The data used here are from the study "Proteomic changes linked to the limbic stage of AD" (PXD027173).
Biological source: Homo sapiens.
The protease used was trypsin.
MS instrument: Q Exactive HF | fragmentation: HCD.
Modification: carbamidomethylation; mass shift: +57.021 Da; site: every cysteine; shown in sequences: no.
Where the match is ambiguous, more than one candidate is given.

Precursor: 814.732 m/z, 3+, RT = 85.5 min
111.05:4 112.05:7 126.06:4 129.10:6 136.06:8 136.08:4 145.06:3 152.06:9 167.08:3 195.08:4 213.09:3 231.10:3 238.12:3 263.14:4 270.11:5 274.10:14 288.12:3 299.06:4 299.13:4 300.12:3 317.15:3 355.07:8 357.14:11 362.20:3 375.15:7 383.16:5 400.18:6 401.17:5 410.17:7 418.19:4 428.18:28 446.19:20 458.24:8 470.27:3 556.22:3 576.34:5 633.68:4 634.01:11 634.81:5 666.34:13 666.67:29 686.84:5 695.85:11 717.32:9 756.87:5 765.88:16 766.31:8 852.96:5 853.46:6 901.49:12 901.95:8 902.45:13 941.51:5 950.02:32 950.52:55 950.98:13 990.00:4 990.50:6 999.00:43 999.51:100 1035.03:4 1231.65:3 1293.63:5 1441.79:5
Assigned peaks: 129.10 is y1-H2O; 145.06 is b2; 270.11 is internal GET-H2O; 274.10 is b3; 288.12 is internal GET; 357.14 is b4-H2O; 362.20 is y3; 375.15 is b4; 418.19 is a5; 428.18 is b5-H2O; 446.19 is b5; 556.22 is internal PPPPS[+79.9663]; 576.34 is y5; 852.96 is y16-H3PO4 2+; 853.46 is y16-H3PO4 2+ isotope; 901.49 is y8; 901.95 is y16 2+; 902.45 is y16 2+ isotope; 950.02 is y18-H3PO4 2+; 950.52 is y18-H3PO4 2+ isotope; 990.00 is y18-H2O 2+; 990.50 is y18-NH3 2+; 999.00 is y18 2+; 999.51 is y18 2+ isotope; 1441.79 is y13
Top hit: SGETAPPPPS[+79.9663]PVSEKPLDTISQK
Probability: 85%
Could also be: SGETAPPPPSPVS[+79.9663]EKPLDTISQK [5%]
Same sequence; the site is what is uncertain.
PTMs: phosphorylation on S10
Explained intensity: 61%
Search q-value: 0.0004
Source protein: Brefeldin A-inhibited guanine nucleotide-exchange protein 1 (ARFGEF1, Q9Y6D6)
Location: 1546-1568
Species: Homo sapiens
Neutral mass: 2441.174 Da
Specificity: one end was not made by the enzyme
Residues the ladder does not order: S1-G2, P8-S10, P11-K15, P16-D18, T19-I20, S21-K23